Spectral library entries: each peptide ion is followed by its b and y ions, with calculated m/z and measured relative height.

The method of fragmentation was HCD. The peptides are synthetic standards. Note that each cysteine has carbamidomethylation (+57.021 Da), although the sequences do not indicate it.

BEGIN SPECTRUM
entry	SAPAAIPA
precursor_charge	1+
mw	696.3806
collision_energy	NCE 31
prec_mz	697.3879
"Ion m/z","Int.","ion"
"187.108","40.0","y2"
"256.129","31.0","b3"
"300.192","13.0","y3"
"327.166","67.0","b4"
"398.203","100.0","b5"
"511.287","78.0","b6"
END SPECTRUM

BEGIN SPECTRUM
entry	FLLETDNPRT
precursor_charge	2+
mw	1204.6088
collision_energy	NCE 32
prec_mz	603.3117
"Ion m/z","Int.","ion"
"261.160","53.0","b2"
"373.219","12.0","y3"
"374.244","6.0","b3"
"473.235","2.0","y8²⁺"
"487.262","22.0","y4"
"503.286","2.0","b4"
"602.289","14.0","y5"
"703.337","54.0","y6"
"832.380","68.0","y7"
"945.464","100.0","y8"
"1058.548","7.0","y9"
END SPECTRUM

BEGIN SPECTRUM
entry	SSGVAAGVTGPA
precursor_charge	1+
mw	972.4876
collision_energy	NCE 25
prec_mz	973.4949
"Ion m/z","Int.","ion"
"187.108","24.0","y2"
"244.129","17.0","y3"
"331.161","5.0","b4"
"345.177","33.0","y4"
"402.198","14.0","b5"
"444.245","11.0","y5"
"473.235","21.0","b6"
"501.267","33.0","y6"
"530.257","50.0","b7"
"572.304","36.0","y7"
"629.325","100.0","b8"
"643.341","26.0","y8"
"730.373","60.0","b9"
"787.394","51.0","b10"
"799.431","5.0","y10"
"884.447","8.0","b11"
END SPECTRUM

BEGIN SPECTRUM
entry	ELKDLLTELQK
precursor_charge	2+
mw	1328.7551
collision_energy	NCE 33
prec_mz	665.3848
"Ion m/z","Int.","ion"
"147.113","33.0","y1"
"243.134","8.0","b2"
"275.171","30.0","y2"
"371.229","5.0","b3"
"388.255","35.0","y3"
"486.256","17.0","b4"
"517.298","23.0","y4"
"544.322","70.0","y9²⁺"
"599.340","11.0","b5"
"600.864","17.0","y10²⁺"
"618.346","65.0","y5"
"712.424","9.0","b6"
"731.430","62.0","y6"
"813.472","12.0","b7"
"844.514","48.0","y7"
"942.514","19.0","b8"
"959.541","100.0","y8"
"1055.598","6.0","b9"
"1087.636","31.0","y9"
"1183.657","3.0","b10"
END SPECTRUM